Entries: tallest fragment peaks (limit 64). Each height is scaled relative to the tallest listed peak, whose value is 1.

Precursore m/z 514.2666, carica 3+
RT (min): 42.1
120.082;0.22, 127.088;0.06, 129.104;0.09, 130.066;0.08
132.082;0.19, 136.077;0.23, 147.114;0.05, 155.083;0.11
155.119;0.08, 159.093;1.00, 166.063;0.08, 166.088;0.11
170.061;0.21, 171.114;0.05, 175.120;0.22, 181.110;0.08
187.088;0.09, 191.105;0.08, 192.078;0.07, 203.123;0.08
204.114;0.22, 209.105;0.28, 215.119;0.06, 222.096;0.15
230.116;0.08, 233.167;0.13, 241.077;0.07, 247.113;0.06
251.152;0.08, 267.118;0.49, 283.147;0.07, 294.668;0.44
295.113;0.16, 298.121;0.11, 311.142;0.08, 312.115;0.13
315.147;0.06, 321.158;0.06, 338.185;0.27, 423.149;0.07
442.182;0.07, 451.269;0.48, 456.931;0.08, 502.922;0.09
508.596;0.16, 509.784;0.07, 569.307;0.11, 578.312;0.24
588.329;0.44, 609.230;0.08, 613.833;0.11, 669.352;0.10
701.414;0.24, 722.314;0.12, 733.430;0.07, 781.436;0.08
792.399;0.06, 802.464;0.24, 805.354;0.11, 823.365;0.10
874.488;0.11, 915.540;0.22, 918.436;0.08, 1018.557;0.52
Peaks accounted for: 175.120 (y1); 338.185 (y2); 451.269 (y3); 588.329 (y4); 294.668 (y4^2); 701.414 (y5); 802.464 (y6); 915.540 (y7); 1018.557 (y8); 509.784 (y8^2); 578.312 (y9^2); 613.833 (y10^2); 315.147 (b2); 321.158 (y2-NH3); 569.307 (y9-H2O^2); 669.352 (y11-NH3^2); 298.121 (b2-NH3); 609.230 (b5-NH3); 722.314 (b6-NH3); 823.365 (b7-NH3); 508.596 (p-NH3^3); 181.110 (int. AH-CO); 209.105 (int. AH); 241.077 (int. HC); 251.152 (int. LH); 312.115 (int. AHC); 136.077 (Y immonium); 159.093 (W immonium)
Suggested sequence: WQAHCLTLHIYR, 99%
Chemical formula: C71H105N21O16S; Theoretical neutral mass: 1539.7769 Da; Precursor mass error: +0.7 ppm; Share of listed intensity explained: 61%; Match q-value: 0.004; Measured neutral mass: 1539.778 Da

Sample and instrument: Enzyme used for proteolysis: trypsin. Mass spectrometer Orbitrap Exploris 480, fragmentation HCD.